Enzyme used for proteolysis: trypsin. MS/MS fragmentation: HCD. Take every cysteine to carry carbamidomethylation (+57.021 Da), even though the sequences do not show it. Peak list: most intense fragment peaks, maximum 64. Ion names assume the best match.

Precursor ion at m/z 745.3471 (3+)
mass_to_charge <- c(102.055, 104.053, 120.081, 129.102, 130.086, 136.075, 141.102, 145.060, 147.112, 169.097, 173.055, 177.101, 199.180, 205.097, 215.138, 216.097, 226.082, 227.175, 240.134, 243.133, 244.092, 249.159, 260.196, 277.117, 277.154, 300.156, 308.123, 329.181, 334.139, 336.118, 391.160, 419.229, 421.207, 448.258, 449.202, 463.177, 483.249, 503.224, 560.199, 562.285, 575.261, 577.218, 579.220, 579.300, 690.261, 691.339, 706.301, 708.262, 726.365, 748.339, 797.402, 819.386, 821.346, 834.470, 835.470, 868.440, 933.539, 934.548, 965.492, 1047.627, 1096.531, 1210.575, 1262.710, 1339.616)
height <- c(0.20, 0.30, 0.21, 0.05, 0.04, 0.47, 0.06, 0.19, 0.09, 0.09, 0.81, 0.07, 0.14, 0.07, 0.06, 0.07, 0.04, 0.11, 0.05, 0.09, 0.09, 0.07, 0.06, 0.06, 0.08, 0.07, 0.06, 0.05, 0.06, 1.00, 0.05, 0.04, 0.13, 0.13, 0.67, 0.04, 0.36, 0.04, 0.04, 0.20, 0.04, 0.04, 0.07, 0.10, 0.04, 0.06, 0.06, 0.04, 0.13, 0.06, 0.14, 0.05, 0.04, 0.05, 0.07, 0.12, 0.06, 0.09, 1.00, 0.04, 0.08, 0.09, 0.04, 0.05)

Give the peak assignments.
102.055 = Imm-E, 104.053 = Imm-M, 120.081 = Imm-F, 129.102 = y1-H2O, 130.086 = y1-NH3, 136.075 = Imm-Y, 141.102 = int(PA-CO), 145.060 = a1, 147.112 = y1, 169.097 = int(PA), 173.055 = b1, 177.101 = int(GF-CO), 199.180 = int(II-CO), 205.097 = int(GF), 215.138 = int(IE-CO), 216.097 = int(EN-CO), 226.082 = int(EN-H2O), 227.175 = int(II), 240.134 = int(PAA), 243.133 = int(IE), 244.092 = int(EN), 249.159 = int(YI-CO), 260.196 = y2, 277.117 = int(FE), 277.154 = int(YI), 300.156 = int(IEG), 308.123 = a2, 334.139 = int(EGF), 336.118 = b2, 391.160 = int(FEN), 421.207 = a3, 448.258 = y4, 449.202 = b3, 483.249 = y9 2+, 562.285 = b4, 575.261 = int(PAAFMG), 579.300 = y5, 726.365 = y6, 797.402 = y7, 868.440 = y8, 965.492 = y9, 1096.531 = y10, 1210.575 = y11, 1339.616 = y12

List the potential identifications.
[Carbamyl]-EYIIEGFENMPAAFMGMLK (prob. 0.99)

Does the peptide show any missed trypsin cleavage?
None.

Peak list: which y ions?
y1, y2, y4, y5, y6, y7, y8, y9, y10, y11 and y12.

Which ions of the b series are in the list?
b1, b2, b3 and b4.

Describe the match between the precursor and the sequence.
By calculation the m/z is 745.3492, which means an error of -2.8 ppm.